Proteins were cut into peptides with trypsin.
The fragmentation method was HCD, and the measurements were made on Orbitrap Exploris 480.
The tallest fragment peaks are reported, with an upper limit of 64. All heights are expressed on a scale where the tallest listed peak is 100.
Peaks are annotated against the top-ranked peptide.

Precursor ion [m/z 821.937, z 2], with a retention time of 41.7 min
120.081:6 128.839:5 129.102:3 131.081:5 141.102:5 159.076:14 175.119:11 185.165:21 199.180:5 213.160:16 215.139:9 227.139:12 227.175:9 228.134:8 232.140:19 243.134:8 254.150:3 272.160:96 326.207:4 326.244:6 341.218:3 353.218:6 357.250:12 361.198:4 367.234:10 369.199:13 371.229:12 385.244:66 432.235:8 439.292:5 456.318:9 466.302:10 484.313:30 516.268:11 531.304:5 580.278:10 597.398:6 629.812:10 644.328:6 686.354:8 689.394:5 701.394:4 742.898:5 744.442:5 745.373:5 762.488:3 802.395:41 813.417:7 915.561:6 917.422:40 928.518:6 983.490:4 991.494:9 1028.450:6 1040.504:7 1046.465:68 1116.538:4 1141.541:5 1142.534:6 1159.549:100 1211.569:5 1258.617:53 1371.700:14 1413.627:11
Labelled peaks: imm(F) = 120.081, a2 = 131.081, b2 = 159.076, y1 = 175.119, LV-CO internal = 185.165, LL-CO internal = 199.180, LV internal = 213.160, LE-CO internal = 215.139, LL internal = 227.175, y2 = 232.140, LE internal = 243.134, b3-H2O = 254.150, b3 = 272.160, LLV internal = 326.244, a4 = 357.250, b4-H2O = 367.234, y3 = 369.199, b4 = 385.244, a5 = 456.318, b5-H2O = 466.302, b5 = 484.313, y4 = 516.268, y10²⁺ = 580.278, b6 = 597.398, y11²⁺ = 629.812, y5 = 644.328, y12²⁺ = 686.354, y13²⁺ = 742.898, y6 = 745.373, y7 = 802.395, precursor-NH3²⁺ = 813.417, y8 = 917.422, y9-H2O = 1028.450, y9 = 1046.465, y10-H2O = 1141.541, y10 = 1159.549, y11 = 1258.617, y12 = 1371.700
Proposed sequence: SALLVLEDGTQFHGR
Conf.: 90%
Elemental formula: C72H115N21O23; Share of listed intensity explained: 83%; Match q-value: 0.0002; Neutral mass: 1641.859 Da; Order not shown by the fragments: S1-A2